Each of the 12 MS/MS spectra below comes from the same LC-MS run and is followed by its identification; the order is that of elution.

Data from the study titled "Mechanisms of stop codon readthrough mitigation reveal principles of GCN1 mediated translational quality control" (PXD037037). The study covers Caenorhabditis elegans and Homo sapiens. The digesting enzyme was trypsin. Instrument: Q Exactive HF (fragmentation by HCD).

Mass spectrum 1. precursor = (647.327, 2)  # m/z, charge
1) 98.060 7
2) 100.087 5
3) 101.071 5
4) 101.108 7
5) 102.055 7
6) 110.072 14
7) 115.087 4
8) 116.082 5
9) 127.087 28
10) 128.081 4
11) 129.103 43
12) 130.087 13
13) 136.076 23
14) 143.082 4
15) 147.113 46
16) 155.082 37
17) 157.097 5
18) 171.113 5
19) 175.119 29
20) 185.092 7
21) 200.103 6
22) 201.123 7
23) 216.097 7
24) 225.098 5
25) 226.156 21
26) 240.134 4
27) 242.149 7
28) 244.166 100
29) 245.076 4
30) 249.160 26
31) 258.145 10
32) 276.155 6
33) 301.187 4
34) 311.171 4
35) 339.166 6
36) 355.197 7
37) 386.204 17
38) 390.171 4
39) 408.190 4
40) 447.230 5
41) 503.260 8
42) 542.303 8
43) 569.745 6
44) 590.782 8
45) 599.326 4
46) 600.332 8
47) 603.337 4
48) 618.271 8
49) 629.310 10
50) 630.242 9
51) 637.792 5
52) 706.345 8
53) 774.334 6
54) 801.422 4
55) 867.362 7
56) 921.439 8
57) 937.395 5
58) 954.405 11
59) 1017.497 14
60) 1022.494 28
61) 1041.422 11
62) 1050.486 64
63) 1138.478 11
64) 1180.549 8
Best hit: IYTDRNTGEPK, probability 99%
Formula: C55H88N16O20 | Protein's organism: Caenorhabditis elegans | Residues whose order the peaks leave open: T3-D4, R5-G8
Identified fragments: [(147.113, "y1"), (244.166, "y2"), (801.422, "y7"), (1017.497, "y9"), (1180.549, "y10"), (590.782, "y10^2"), (921.439, "b8"), (1050.486, "b9"), (129.103, "y1-H2O"), (130.087, "y1-NH3"), (226.156, "y2-H2O"), (355.197, "y3-H2O"), (249.160, "a2"), (1022.494, "a9"), (101.108, "imm. K"), (102.055, "imm. E"), (136.076, "imm. Y")]

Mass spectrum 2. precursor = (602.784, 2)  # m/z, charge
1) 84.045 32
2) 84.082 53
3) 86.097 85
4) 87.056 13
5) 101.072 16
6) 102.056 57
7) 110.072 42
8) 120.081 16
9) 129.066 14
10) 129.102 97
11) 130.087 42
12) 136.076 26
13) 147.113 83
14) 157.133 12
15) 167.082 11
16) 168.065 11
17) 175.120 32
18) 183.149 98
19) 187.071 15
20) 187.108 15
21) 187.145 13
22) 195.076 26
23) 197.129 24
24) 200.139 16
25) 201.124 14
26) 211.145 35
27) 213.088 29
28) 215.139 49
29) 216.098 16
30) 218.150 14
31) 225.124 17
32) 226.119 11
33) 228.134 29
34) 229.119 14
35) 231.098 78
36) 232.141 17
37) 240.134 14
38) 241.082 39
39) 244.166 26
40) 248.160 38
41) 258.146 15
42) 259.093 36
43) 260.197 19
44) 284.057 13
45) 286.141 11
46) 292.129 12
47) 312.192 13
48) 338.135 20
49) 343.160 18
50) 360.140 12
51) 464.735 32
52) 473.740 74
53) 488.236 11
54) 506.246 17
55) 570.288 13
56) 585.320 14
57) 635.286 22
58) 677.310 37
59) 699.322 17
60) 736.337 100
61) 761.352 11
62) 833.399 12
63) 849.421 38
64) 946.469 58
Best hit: EEPLTEEETK, probability 99%
Formula: C50H81N11O23 | Protein's organism: Caenorhabditis elegans | Residues whose order the peaks leave open: none
Identified fragments: [(147.113, "y1"), (248.160, "y2"), (506.246, "y4"), (635.286, "y5"), (736.337, "y6"), (849.421, "y7"), (946.469, "y8"), (473.740, "y8^2"), (259.093, "b2"), (699.322, "b6"), (129.102, "y1-H2O"), (130.087, "y1-NH3"), (488.236, "y4-H2O"), (464.735, "y8-H2O^2"), (241.082, "b2-H2O"), (338.135, "b3-H2O"), (102.056, "a1"), (231.098, "a2"), (183.149, "int. PL-CO"), (187.145, "int. LT-CO"), (197.129, "int. LT-H2O"), (211.145, "int. PL"), (215.139, "int. LT"), (312.192, "int. PLT"), (360.140, "int. TEE"), (84.045, "imm. E-H2O"), (84.082, "imm. K-NH3"), (86.097, "imm. L/I")]

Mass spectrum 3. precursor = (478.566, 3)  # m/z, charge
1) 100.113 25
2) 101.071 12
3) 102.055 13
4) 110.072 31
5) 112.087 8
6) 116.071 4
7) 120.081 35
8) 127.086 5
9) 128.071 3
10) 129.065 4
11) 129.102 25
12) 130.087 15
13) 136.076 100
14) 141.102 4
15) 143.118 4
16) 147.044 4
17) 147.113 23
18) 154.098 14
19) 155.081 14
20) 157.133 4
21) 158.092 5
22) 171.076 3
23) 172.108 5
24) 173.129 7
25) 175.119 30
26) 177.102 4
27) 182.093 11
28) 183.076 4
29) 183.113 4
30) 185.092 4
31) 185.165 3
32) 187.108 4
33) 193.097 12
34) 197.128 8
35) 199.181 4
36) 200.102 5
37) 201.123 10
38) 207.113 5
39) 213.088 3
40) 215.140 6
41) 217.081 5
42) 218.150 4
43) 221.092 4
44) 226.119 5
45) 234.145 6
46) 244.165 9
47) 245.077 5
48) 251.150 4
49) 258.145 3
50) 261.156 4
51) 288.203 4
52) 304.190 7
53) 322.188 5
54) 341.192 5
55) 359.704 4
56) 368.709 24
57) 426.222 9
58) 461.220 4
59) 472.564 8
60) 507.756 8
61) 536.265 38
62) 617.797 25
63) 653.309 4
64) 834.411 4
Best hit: QAYGYDEYLRR, probability 99%
Formula: C64H92N18O20 | Protein's organism: Caenorhabditis elegans | Residues whose order the peaks leave open: Y8-R10
Identified fragments: [(175.119, "y1"), (304.190, "y4^2"), (368.709, "y5^2"), (426.222, "y6^2"), (507.756, "y7^2"), (536.265, "y8^2"), (617.797, "y9^2"), (653.309, "y10^2"), (200.102, "b2"), (158.092, "y1-NH3"), (359.704, "y5-H2O^2"), (834.411, "y6-NH3"), (182.093, "b2-H2O"), (183.076, "b2-NH3"), (101.071, "a1"), (172.108, "a2"), (472.564, "parent-H2O^3"), (193.097, "int. YG-CO"), (217.081, "int. DE-CO"), (221.092, "int. YG"), (245.077, "int. DE"), (102.055, "imm. E"), (112.087, "imm. R-NH3"), (136.076, "imm. Y")]

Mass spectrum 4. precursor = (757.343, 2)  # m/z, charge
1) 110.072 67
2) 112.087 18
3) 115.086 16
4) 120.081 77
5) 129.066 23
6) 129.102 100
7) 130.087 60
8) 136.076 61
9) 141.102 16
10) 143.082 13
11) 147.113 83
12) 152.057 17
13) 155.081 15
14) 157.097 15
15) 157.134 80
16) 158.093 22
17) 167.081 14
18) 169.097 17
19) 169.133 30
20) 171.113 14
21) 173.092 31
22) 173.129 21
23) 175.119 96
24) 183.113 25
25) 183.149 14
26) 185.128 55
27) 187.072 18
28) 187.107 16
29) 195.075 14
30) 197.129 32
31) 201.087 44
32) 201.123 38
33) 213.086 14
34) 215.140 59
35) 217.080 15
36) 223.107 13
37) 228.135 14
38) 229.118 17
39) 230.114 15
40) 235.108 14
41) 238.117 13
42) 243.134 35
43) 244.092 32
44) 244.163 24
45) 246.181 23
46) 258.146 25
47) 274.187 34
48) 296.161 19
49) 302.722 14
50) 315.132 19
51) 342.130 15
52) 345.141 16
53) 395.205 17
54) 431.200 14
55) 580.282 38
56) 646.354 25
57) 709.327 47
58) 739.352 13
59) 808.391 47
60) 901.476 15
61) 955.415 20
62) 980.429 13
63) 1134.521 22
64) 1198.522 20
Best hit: ALMDQM[+15.9949]VEANYGR, probability 99%
Formula: C62H100N18O22S2 | Protein's organism: Caenorhabditis elegans | Residues whose order the peaks leave open: A1-L2, A9-N10, Y11-G12
Identified fragments: [(175.119, "y1"), (395.205, "y3"), (580.282, "y5"), (709.327, "y6"), (808.391, "y7"), (955.415, "y8"), (1198.522, "y10"), (185.128, "b2"), (431.200, "b4"), (158.093, "y1-NH3"), (1134.521, "y10-CH4SO"), (157.134, "a2"), (315.132, "int. EAN"), (112.087, "imm. R-NH3"), (136.076, "imm. Y")]

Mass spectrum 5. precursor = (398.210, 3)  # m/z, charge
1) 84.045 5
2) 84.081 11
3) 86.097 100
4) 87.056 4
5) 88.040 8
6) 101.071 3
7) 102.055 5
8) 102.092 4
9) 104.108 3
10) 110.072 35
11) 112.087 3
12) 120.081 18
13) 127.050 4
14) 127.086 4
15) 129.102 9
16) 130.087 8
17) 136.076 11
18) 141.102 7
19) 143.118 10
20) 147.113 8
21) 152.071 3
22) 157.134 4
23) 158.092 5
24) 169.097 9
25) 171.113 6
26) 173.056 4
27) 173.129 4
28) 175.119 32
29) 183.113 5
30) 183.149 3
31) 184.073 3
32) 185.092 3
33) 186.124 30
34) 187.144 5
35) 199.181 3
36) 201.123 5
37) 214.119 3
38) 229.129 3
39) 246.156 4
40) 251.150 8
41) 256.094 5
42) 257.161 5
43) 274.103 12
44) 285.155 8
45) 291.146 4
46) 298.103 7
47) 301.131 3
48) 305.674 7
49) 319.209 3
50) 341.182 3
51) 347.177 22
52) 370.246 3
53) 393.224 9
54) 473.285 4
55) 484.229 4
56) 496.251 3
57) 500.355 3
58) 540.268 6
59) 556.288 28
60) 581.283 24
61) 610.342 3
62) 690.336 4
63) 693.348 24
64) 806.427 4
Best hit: LGDTLHYFAR, probability 99%
Formula: C55H81N15O15 | Protein's organism: Caenorhabditis elegans | Residues whose order the peaks leave open: D3-T4
Identified fragments: [(175.119, "y1"), (246.156, "y2"), (393.224, "y3"), (556.288, "y4"), (693.348, "y5"), (347.177, "y5^2"), (806.427, "y6"), (540.268, "y9^2"), (171.113, "b2"), (158.092, "y1-NH3"), (229.129, "y2-NH3"), (143.118, "a2"), (173.056, "int. GD"), (251.150, "int. LH"), (256.094, "int. GDT-H2O"), (274.103, "int. GDT"), (301.131, "int. HY"), (86.097, "imm. L/I"), (88.040, "imm. D"), (110.072, "imm. H"), (112.087, "imm. R-NH3"), (120.081, "imm. F"), (136.076, "imm. Y")]

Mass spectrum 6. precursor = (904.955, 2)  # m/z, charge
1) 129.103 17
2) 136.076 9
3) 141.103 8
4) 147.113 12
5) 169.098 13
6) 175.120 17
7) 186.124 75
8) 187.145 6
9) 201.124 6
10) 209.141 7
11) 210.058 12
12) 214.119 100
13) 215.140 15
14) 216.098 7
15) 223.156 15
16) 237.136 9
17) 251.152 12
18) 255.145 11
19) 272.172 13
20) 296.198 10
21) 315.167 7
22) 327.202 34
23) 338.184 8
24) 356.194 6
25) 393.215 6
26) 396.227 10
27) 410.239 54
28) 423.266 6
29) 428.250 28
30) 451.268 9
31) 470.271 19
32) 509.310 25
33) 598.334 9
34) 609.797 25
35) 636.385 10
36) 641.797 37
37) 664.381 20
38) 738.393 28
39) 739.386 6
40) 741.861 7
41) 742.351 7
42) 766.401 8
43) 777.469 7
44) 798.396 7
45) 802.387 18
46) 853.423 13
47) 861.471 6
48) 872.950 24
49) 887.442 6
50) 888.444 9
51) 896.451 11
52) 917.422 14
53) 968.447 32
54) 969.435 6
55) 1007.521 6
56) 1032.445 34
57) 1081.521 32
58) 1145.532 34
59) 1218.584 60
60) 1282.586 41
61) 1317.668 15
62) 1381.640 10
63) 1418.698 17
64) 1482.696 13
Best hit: NVLTVHIDDGM[+15.9949]QPTPR, probability 99%
Formula: C76H125N23O26S | Protein's organism: Caenorhabditis elegans | Residues whose order the peaks leave open: N1-V2, G10-M11, P13-T14
Identified fragments: [(175.120, "y1"), (272.172, "y2"), (470.271, "y4"), (598.334, "y5"), (802.387, "y7"), (917.422, "y8"), (1032.445, "y9"), (1145.532, "y10"), (1282.586, "y11"), (641.797, "y11^2"), (1381.640, "y12"), (1482.696, "y13"), (741.861, "y13^2"), (798.396, "y14^2"), (214.119, "b2"), (327.202, "b3"), (428.250, "b4"), (664.381, "b6"), (777.469, "b7"), (1007.521, "b9"), (255.145, "y2-NH3"), (356.194, "y3-NH3"), (738.393, "y7-CH4SO"), (853.423, "y8-CH4SO"), (968.447, "y9-CH4SO"), (1218.584, "y11-CH4SO"), (609.797, "y11-CH4SO^2"), (766.401, "y14-CH4SO^2"), (410.239, "b4-H2O"), (509.310, "b5-H2O"), (1418.698, "b13-H2O"), (186.124, "a2"), (636.385, "a6"), (872.950, "parent-CH4SO^2"), (896.451, "parent-NH3^2"), (187.145, "int. LT-CO"), (201.124, "int. TV"), (209.141, "int. VH-CO"), (215.140, "int. LT"), (223.156, "int. HI-CO"), (237.136, "int. VH"), (251.152, "int. HI"), (338.184, "int. TVH"), (451.268, "int. LTVH")]

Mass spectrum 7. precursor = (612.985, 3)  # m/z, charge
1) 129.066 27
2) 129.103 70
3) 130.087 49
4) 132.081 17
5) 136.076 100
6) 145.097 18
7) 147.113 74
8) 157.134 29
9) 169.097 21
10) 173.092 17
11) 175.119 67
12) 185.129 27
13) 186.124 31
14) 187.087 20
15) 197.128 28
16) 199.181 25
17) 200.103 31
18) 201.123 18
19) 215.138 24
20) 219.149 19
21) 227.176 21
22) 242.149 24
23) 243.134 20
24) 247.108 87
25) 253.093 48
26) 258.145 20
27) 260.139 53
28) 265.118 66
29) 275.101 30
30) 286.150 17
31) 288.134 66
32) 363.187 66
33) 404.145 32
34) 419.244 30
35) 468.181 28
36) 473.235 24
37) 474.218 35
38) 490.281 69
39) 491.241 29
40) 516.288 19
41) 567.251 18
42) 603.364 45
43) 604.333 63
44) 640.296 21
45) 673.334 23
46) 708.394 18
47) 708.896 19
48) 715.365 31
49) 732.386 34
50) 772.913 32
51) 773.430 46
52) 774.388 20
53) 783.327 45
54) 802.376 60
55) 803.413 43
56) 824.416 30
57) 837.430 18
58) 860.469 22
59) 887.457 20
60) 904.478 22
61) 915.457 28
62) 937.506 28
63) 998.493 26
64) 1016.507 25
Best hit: EYELRELTAQLQSEK, probability 99%
Formula: C79H129N21O29 | Protein's organism: Caenorhabditis elegans | Residues whose order the peaks leave open: E1-Y2, L4-L7, S13-E14
Identified fragments: [(147.113, "y1"), (363.187, "y3"), (491.241, "y4"), (604.333, "y5"), (732.386, "y6"), (803.413, "y7"), (904.478, "y8"), (708.394, "y12^2"), (772.913, "y13^2"), (129.103, "y1-H2O"), (130.087, "y1-NH3"), (258.145, "y2-H2O"), (173.092, "y3-H2O^2"), (473.235, "y4-H2O"), (474.218, "y4-NH3"), (715.365, "y6-NH3"), (887.457, "y8-NH3"), (275.101, "b2-H2O"), (404.145, "b3-H2O"), (673.334, "b5-H2O"), (802.376, "b6-H2O"), (915.457, "b7-H2O"), (1016.507, "b8-H2O"), (265.118, "a2"), (197.128, "int. LT-H2O"), (200.103, "int. AQ"), (215.138, "int. LT"), (242.149, "int. QL"), (243.134, "int. EL"), (286.150, "int. RE"), (136.076, "imm. Y"), (708.896, "y12^2+i")]

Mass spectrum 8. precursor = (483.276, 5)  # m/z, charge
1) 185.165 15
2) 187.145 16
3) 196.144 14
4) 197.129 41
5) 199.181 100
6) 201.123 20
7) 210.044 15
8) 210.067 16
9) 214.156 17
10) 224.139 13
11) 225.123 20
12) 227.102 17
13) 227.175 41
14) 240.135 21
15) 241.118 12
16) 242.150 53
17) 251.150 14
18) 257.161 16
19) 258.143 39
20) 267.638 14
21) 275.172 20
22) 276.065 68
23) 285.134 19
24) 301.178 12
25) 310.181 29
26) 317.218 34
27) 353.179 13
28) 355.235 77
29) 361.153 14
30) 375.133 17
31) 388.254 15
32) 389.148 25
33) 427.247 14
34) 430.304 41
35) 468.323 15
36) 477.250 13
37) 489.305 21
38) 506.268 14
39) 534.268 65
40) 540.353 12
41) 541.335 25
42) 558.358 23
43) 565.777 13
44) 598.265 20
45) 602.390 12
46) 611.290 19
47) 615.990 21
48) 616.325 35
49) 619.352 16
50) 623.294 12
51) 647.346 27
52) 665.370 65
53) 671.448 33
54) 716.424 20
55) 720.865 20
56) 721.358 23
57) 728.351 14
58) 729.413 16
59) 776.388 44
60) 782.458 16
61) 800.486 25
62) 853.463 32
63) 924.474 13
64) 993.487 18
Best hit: LLQLVC[+57.0215]DIKPELHHNLTLQK, probability 99%
Formula: C108H182N30O30S | Protein's organism: Caenorhabditis elegans | Residues whose order the peaks leave open: C6-I8, P10-H13, Q19-K20
Identified fragments: [(275.172, "y2"), (388.254, "y3"), (489.305, "y4"), (602.390, "y5"), (716.424, "y6"), (427.247, "y7^2"), (665.370, "y11^2"), (729.413, "y12^2"), (615.990, "y15^3"), (227.175, "b2"), (355.235, "b3"), (468.323, "b4"), (257.161, "y2-H2O"), (258.143, "y2-NH3"), (199.181, "a2"), (375.133, "int. VC[+57.0215]D"), (389.148, "int. C[+57.0215]DI"), (477.250, "int. PELH"), (728.351, "int. PELHHN"), (616.325, "y15^3+i")]
Probably mixed in: FRETIELQIGLK [z=3] - y3 317.218, y4 430.304, b4 534.268, y5 558.358, y6 671.448, y7 800.486

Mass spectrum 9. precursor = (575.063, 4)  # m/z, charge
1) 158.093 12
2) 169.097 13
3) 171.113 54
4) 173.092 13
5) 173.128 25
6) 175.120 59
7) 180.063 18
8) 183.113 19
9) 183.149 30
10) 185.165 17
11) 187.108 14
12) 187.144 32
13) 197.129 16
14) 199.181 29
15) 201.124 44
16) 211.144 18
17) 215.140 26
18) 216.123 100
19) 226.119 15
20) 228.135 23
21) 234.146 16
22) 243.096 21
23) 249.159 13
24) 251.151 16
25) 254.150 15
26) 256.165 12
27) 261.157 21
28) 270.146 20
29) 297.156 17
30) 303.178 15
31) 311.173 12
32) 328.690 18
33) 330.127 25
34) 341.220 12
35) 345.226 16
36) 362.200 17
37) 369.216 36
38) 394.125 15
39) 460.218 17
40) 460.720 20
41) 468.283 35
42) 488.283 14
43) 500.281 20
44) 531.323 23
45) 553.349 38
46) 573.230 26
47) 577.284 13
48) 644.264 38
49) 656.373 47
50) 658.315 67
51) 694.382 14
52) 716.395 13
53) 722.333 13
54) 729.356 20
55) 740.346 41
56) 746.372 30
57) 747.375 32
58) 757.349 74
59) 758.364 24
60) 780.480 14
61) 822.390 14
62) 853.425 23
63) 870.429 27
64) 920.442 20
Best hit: LGLGTLEDQDIHVHLPAGAVNK, probability 90%
Formula: C101H165N29O32 | Protein's organism: Caenorhabditis elegans | Residues whose order the peaks leave open: L1-G2, L3-G4, T5-D8, Q9-L15, P16-A17, G18-V20, N21-K22
Identified fragments: [(261.157, "y2"), (488.283, "y5"), (656.373, "y7"), (328.690, "y7^2"), (500.281, "y14^3"), (171.113, "b2"), (341.220, "b4")]

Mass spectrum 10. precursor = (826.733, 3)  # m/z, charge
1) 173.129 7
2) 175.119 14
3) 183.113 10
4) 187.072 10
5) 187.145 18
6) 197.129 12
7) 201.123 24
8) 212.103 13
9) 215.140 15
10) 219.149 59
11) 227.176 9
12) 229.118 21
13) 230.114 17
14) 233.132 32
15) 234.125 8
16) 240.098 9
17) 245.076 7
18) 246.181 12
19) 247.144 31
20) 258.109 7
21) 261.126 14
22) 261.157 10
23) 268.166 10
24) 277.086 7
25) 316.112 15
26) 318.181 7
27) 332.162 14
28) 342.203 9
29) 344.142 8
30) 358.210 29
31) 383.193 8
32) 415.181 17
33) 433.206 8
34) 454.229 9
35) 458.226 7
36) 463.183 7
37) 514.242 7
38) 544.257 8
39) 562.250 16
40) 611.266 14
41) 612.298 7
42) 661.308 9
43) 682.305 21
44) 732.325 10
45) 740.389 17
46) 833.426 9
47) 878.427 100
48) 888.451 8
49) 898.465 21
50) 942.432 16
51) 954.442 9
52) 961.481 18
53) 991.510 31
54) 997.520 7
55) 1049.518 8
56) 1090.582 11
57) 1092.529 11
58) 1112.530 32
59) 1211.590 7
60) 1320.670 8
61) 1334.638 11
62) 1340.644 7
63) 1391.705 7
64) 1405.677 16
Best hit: IDITQFSSVM[+15.9949]EVGLSDQNHDVK, probability 90%
Formula: C105H168N28O39S | Protein's organism: Caenorhabditis elegans | Residues whose order the peaks leave open: I1-D2, T4-Q5, F6-V9, G13-L14, S15-D20, V21-K22
Identified fragments: [(246.181, "y2"), (942.432, "y8"), (1112.530, "y10"), (1211.590, "y11"), (1340.644, "y12"), (954.442, "y17^2"), (229.118, "b2"), (342.203, "b3"), (991.510, "b9"), (1405.677, "b13-H2O"), (201.123, "a2")]
Probably mixed in: FVADEVIPVAGEYDK [z=2] - b2 247.144, b3 318.181, b4 433.206, b5 562.250, y5 611.266, y6 682.305, y8 878.427, y10 1090.582, y12 1334.638

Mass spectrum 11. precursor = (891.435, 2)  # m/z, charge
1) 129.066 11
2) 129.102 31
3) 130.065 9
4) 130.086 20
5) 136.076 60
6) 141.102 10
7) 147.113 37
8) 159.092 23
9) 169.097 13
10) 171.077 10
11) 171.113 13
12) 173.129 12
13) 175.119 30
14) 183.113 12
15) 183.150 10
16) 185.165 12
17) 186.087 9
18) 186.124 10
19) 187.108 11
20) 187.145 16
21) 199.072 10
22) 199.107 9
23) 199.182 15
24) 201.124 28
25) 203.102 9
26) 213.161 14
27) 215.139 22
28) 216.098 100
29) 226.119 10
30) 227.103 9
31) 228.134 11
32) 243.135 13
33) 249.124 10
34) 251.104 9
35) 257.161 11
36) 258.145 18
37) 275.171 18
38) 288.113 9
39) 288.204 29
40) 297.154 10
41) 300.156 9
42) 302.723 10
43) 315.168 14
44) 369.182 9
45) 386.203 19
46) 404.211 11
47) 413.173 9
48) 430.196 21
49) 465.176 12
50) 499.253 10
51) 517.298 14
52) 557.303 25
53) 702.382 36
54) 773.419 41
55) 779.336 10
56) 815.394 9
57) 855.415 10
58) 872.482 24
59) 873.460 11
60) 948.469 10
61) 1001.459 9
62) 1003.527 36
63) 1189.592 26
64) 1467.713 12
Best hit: TNVDYWMVAGQIEQK, probability 99%
Formula: C79H120N20O25S | Protein's organism: Caenorhabditis elegans | Residues whose order the peaks leave open: T1-N2, G10-Q11
Identified fragments: [(147.113, "y1"), (275.171, "y2"), (404.211, "y3"), (517.298, "y4"), (702.382, "y6"), (773.419, "y7"), (872.482, "y8"), (1003.527, "y9"), (1189.592, "y10"), (1467.713, "y12"), (216.098, "b2"), (315.168, "b3"), (430.196, "b4"), (779.336, "b6"), (129.102, "y1-H2O"), (130.086, "y1-NH3"), (257.161, "y2-H2O"), (258.145, "y2-NH3"), (386.203, "y3-H2O"), (199.072, "b2-NH3"), (297.154, "b3-H2O"), (413.173, "b4-NH3"), (129.066, "int. AG"), (171.113, "int. VA"), (186.087, "int. GQ"), (215.139, "int. IE-CO"), (228.134, "int. VAG"), (243.135, "int. IE"), (465.176, "int. DYW"), (499.253, "int. QIEQ"), (136.076, "imm. Y"), (159.092, "imm. W")]

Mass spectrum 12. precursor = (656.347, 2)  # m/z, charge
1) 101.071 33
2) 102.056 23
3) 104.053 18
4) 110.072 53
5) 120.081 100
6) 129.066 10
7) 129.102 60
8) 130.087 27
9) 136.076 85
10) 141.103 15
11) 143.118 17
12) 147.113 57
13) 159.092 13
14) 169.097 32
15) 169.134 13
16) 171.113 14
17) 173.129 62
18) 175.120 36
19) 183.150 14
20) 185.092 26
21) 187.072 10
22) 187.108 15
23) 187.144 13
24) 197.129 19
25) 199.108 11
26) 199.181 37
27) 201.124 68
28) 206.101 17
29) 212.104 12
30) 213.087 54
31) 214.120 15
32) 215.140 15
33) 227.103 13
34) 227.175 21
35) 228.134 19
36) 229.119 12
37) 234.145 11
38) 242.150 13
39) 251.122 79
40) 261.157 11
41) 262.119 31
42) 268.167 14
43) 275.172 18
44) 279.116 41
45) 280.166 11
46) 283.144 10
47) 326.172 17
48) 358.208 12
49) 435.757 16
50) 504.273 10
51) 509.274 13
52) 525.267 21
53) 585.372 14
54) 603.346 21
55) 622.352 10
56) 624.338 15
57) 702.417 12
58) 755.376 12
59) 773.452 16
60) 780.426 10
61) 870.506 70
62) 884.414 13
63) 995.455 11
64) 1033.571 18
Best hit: MFYPAVVLSER, probability 90%
Formula: C61H94N14O16S | Protein's organism: Caenorhabditis elegans | Residues whose order the peaks leave open: M1-F2, L8-E10
Identified fragments: [(175.120, "y1"), (504.273, "y4"), (603.346, "y5"), (702.417, "y6"), (773.452, "y7"), (870.506, "y8"), (435.757, "y8^2"), (1033.571, "y9"), (279.116, "b2"), (251.122, "a2"), (268.167, "int. PAV"), (102.056, "imm. E"), (104.053, "imm. M"), (120.081, "imm. F"), (136.076, "imm. Y")]